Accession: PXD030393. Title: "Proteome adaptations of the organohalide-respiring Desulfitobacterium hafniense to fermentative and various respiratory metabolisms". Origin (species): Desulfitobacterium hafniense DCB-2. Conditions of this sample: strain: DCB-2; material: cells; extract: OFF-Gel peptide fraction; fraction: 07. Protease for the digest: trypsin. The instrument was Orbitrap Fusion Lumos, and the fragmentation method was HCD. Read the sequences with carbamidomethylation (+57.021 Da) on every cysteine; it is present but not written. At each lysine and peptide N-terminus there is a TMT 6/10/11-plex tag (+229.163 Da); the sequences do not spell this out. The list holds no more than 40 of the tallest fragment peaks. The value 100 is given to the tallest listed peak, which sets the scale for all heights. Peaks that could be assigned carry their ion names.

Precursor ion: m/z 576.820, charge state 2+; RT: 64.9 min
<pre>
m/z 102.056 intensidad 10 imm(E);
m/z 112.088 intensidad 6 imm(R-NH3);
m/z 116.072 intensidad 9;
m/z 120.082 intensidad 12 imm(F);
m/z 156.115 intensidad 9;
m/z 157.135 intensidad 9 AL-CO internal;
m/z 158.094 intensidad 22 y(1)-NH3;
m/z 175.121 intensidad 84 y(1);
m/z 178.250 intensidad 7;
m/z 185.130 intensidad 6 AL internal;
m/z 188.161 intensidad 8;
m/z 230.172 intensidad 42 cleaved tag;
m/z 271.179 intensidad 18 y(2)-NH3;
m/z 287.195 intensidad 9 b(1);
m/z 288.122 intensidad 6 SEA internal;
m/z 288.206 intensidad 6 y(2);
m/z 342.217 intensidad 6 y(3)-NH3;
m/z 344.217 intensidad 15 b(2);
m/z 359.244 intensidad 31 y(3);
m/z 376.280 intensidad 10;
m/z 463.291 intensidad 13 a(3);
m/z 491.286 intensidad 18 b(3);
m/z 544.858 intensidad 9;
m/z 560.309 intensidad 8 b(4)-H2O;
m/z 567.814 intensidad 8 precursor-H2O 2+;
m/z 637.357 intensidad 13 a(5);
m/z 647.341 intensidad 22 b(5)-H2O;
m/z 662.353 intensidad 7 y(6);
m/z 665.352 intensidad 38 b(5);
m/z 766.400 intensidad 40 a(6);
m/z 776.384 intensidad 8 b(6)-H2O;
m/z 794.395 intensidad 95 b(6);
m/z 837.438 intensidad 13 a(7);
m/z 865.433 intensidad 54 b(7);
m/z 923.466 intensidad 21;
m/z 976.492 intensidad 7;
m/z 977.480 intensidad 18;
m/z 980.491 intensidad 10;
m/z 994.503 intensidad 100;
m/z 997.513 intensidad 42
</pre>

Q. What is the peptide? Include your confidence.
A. GGFSSEALR (confident)

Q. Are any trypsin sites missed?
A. Zero.

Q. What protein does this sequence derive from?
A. Acetyl-coenzyme A synthetase (acsA, B8FTY5), residues 164 to 172.

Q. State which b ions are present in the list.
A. b1, b2, b3, b5, b6 and b7.